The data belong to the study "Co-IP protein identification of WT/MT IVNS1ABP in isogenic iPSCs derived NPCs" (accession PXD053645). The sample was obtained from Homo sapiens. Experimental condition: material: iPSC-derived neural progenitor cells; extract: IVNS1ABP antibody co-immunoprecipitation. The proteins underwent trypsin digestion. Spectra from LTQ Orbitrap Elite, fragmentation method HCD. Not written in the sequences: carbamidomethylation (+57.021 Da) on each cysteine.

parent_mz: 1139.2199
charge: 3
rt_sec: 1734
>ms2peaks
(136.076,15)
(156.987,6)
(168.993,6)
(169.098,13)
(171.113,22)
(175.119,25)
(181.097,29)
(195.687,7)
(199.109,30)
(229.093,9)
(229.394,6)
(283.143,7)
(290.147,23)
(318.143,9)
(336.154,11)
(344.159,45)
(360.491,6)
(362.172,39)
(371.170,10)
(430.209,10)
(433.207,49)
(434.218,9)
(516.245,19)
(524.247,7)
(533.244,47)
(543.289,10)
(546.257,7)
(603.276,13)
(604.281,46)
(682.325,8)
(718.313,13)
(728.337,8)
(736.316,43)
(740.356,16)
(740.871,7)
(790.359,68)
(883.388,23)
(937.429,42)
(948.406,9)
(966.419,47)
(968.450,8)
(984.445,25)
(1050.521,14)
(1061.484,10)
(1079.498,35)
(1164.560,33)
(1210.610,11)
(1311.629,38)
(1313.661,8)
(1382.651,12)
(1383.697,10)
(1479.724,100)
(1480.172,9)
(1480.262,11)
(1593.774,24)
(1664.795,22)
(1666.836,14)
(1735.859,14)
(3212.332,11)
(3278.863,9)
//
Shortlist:
#1 [Delta:H(2)C(2)]-ATYATSDFTLLELNNAANPAFNLFWAGWDR | fairly confident, 90%
PTMs: an acetaldehyde adduct on the N-terminus
Monoisotopic mass: 3414.6309 Da
Mass error: +2.0 ppm
Matched intensity: 85%
Protein: Protease 1 (P15636)
Protein positions: 312-341
Species: Achromobacter lyticus
Stretches of unproven order: A1-T2, T5-D7, E12-N15, G27-W28
Assigned peaks: 136.08 -> imm Y | 169.10 -> internal PA | 171.11 -> a2 | 175.12 -> y1 | 181.10 -> b2-H2O | 199.11 -> b2 | 229.09 -> internal NN | 283.14 -> internal ANP | 290.15 -> y2 | 318.14 -> internal TYA-H2O | 336.15 -> internal TYA | 344.16 -> b3-H2O | 362.17 -> b3 | 371.17 -> internal NNAA | 430.21 -> internal NPAF | 433.21 -> b4 | 516.25 -> b5-H2O | 533.24 -> y4 | 603.28 -> b6-H2O | 604.28 -> y5 | 718.31 -> b7-H2O | 736.32 -> b7 | 740.36 -> y12++ | 790.36 -> y6 | 883.39 -> b8 | 937.43 -> y7 | 966.42 -> b9-H2O | 984.45 -> b9 | 1050.52 -> y8 | 1079.50 -> b10-H2O | 1164.56 -> y9 | 1210.61 -> b11 | 1311.63 -> y10 | 1382.65 -> y11 | 1479.72 -> y12 | 1593.77 -> y13 | 1664.80 -> y14 | 1735.86 -> y15